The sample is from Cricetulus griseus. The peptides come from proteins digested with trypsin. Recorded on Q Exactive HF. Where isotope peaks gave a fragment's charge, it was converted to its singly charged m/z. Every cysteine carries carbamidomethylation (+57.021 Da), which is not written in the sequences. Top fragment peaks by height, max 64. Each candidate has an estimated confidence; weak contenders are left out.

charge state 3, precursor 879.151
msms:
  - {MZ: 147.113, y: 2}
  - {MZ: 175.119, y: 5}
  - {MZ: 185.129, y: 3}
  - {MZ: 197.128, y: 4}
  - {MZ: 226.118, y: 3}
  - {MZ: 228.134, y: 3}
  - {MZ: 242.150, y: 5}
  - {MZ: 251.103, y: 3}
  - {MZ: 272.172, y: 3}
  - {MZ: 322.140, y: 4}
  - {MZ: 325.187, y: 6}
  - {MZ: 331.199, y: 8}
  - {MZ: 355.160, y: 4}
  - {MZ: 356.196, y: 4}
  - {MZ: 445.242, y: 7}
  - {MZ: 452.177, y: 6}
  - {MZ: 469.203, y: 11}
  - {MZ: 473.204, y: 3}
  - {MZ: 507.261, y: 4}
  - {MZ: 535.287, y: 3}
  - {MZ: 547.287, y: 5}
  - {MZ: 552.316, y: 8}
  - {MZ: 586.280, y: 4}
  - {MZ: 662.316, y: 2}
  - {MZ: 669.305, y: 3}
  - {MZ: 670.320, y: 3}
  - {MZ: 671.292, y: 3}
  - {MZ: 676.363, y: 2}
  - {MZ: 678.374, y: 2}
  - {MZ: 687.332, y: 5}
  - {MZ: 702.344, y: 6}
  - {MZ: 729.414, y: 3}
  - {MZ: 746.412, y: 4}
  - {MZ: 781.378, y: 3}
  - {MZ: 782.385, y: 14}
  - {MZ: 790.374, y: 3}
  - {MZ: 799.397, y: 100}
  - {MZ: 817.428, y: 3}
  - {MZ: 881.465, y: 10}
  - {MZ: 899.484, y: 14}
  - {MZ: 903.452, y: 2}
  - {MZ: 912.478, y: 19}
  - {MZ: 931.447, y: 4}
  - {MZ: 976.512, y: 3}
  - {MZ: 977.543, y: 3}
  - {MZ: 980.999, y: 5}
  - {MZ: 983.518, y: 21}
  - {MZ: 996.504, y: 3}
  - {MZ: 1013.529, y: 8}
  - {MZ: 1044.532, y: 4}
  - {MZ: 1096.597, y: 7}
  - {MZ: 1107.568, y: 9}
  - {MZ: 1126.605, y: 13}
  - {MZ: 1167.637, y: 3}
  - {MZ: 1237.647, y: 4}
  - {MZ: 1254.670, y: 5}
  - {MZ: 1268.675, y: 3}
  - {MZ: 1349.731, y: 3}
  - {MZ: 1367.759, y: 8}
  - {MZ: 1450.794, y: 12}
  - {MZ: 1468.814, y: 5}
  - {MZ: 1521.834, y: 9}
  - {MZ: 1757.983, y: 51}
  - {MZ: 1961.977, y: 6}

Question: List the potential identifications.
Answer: VGSNDLTLVNLQLTALALPGAENPSK (99%)

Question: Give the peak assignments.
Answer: 147.113 [y1]; 185.129 [internal-AL]; 226.118 [b3-H2O]; 228.134 [internal-NL]; 242.150 [internal-LQ]; 331.199 [y3]; 355.160 [internal-PGAE]; 356.196 [internal-NLQ]; 445.242 [y4]; 469.203 [internal-PGAEN]; 473.204 [b5]; 586.280 [b6]; 687.332 [b7]; 702.344 [y7]; 746.412 [y15-H2O^2]; 781.378 [y8-H2O]; 799.397 [y8]; 881.465 [b9-H2O]; 899.484 [b9]; 912.478 [y9]; 983.518 [y10]; 996.504 [b10-NH3]; 1013.529 [b10]; 1096.597 [y11]; 1126.605 [b11]; 1167.637 [y12]; 1237.647 [b12-NH3]; 1254.670 [b12]; 1268.675 [y13]; 1349.731 [b13-H2O]; 1367.759 [b13]; 1450.794 [b14-H2O]; 1468.814 [b14]; 1521.834 [b15-H2O]

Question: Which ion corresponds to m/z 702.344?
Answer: The peak at m/z 702.344 is the ion y7, which here means the last 7 residues (GAENPSK), charge 1+.

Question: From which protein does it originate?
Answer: Endonuclease/exonuclease/phosphatase family domain-containing protein 1 (Eepd1, G3HTJ3), residues 393 to 418.

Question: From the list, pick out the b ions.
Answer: b5, b6, b7, b9, b10, b11, b12, b13 and b14.